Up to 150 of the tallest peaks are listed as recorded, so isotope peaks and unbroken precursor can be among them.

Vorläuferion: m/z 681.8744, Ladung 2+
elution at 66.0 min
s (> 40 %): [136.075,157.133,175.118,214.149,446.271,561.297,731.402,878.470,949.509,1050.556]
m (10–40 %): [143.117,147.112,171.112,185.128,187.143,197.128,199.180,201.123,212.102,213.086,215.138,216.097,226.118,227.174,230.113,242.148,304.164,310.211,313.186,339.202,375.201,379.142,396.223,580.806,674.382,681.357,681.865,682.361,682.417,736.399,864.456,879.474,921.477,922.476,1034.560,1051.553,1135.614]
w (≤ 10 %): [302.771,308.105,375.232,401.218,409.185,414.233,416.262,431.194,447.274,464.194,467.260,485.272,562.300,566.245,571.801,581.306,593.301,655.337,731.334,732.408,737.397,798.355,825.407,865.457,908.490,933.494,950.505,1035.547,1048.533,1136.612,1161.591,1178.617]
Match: ALQTAFGLDASLR, firm, 99%
Modified residues: none; Theoretical neutral mass: 1361.7303 Da; Precursor mass error: +2.9 ppm; Explained intensity: 56%; Cleavages seen: 10 of 12; Neutral mass: 1361.734 Da; Stretches of unproven order: A1-L2, S11-L12
Explained peaks: 878.470 [y8] | 446.271 [y4] | 1050.556 [y10] | 175.118 [y1] | 731.402 [y7] | 561.297 [y5] | 949.509 [y9] | 157.133 [a2] | 201.123 [internal SL] | 143.117 [internal GL-CO] | 185.128 [b2] | 171.112 [internal GL] | 212.102 [internal QT-H2O] | 879.474 [y8 13C] | 1051.553 [y10 13C] | 313.186 [b3] | 580.806 [y11-H2O^2] | 242.148 [internal LQ] | 230.113 [internal QT] | 396.223 [b4-H2O] | 674.382 [y6] | 1178.617 [y11] | 950.505 [y9 13C] | 467.260 [b5-H2O] | 375.232 [y3] | 447.274 [y4 13C] | 732.408 [y7 13C] | 1161.591 [y11-NH3] | 414.233 [b4] | 562.300 [y5 13C] | 581.306 [y11-H2O^2 13C] | 485.272 [b5]

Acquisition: Digestion of the proteins employed trypsin. Spectra from Q Exactive.